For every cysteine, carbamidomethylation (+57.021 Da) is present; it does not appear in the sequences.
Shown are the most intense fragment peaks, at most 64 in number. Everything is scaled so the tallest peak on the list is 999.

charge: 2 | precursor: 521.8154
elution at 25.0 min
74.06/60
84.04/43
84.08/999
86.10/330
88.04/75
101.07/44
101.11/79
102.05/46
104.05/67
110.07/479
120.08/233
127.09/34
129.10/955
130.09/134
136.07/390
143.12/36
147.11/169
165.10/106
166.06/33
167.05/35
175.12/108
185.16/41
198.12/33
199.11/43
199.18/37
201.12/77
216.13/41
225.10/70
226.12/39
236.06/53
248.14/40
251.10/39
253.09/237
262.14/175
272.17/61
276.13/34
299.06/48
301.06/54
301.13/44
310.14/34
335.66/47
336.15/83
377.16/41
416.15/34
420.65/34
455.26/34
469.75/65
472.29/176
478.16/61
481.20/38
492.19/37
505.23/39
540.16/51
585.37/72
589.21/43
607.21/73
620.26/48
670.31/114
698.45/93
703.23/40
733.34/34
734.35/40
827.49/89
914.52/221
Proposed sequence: KSELLPTVR
How sure: 99%
Elemental formula: C46H83N13O14 | Calculated mass: 1041.6182 Da | Protein: Multifunctional protein CAD (CAD, P27708) | Species: Homo sapiens | Neutral mass: 1041.616 Da
Annotation:
y1 +R: 175.12
y4 +PTV: 472.29
y5 +L: 585.37
y6 +L: 698.45
y7 +E: 827.49
y8 +S: 914.52
b2 +KS: 216.13
y4-NH3: 455.26
b2-H2O: 198.12
b2-NH3: 199.11
a1: 101.11
imm(T): 74.06
imm(E-H2O): 84.04
imm(K-NH3): 84.08
imm(L/I): 86.10
imm(E): 102.05

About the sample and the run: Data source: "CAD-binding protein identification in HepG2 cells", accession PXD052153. The sample analysed here came from Homo sapiens. Sample details: strain: HepG2; material: cell lysate; genotype: stable expression of FLAG-tagged CAD; treatment: pull-down with bait FLAG-CAD; extract: anti-FLAG M2 affinity purification, on-bead tryptic digest. The proteins underwent trypsin digestion. Fragmentation by HCD; spectra measured on Q Exactive.